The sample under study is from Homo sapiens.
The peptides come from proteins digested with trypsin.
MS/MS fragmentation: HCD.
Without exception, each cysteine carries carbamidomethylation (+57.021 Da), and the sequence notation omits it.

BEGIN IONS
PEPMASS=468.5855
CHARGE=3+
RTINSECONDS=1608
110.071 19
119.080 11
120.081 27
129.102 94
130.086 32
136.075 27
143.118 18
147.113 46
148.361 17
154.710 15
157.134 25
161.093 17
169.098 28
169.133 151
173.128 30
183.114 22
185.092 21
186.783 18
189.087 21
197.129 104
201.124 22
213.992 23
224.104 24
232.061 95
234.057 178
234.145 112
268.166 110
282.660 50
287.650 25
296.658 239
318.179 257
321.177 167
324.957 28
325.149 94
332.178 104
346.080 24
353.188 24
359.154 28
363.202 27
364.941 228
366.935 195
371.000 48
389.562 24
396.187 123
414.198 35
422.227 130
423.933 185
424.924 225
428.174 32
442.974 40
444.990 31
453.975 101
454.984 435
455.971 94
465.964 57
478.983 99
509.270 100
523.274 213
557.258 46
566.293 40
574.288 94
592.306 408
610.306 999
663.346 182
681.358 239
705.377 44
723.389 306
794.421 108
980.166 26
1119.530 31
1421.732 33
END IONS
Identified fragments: 610.306: y6+, 592.306: b7-H2O+, 723.389: y7+, 681.358: b8+, 523.274: y5+, 663.346: b8-H2O+, 321.177: y3+, 169.133: a2+, 422.227: y4+, 234.145: y2+, 268.166: b3+, 794.421: y8+, 197.129: b2+, 509.270: b6+, 129.102: y1-H2O+, 147.113: y1+, 705.377: y7-H2O+, 414.198: internal PSGTA, 130.086: y1-NH3+, 173.128: internal LS-CO, 169.098: internal AP, 201.124: internal LS, 183.114: internal LS-H2O, 185.092: internal PS, 189.087: internal ST, 161.093: y3++
Proposed peptides:
1) PVAPSGTALSTTSSK 99%
Modified residues: none | Formula: C59H102N16O23 | Monoisotopic mass: 1402.7304 Da | Error: +3.1 ppm | Backbone bonds with an ion: 11 of 14 | Neutral mass: 1402.735 Da | Order not fixed by the main ion series: P1-V2, P4-G6